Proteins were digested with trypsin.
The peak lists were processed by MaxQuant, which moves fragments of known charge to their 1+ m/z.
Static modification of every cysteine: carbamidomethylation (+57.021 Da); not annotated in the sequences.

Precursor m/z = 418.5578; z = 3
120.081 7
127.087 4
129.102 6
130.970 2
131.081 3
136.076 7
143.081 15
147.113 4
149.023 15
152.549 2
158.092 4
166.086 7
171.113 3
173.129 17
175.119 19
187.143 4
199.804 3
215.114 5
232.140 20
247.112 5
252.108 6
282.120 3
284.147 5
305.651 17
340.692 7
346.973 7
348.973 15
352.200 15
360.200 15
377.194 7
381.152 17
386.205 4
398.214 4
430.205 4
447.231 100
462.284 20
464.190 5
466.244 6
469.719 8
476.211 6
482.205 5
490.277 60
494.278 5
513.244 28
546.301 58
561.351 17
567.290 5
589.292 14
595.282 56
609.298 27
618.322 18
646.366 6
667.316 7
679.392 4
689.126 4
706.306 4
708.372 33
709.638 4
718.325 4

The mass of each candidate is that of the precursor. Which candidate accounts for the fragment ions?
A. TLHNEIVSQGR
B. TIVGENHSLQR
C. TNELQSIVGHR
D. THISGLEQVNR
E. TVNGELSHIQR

It's A: TLHNEIVSQGR.

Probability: 0.99
Labelled peaks:
* 447.23 = y4
* 546.30 = y5
* 595.28 = b5
* 708.37 = b6
* 232.14 = y2
* 175.12 = y1
* 381.15 = int(HNE)
* 360.20 = y3
* 352.20 = b3
* 466.24 = b4
* 252.11 = int(HN)
* 215.11 = y2-NH3
* 567.29 = a5
* 187.14 = a2
* 158.09 = y1-NH3
* 386.21 = y7-NH3++
* 430.21 = y4-NH3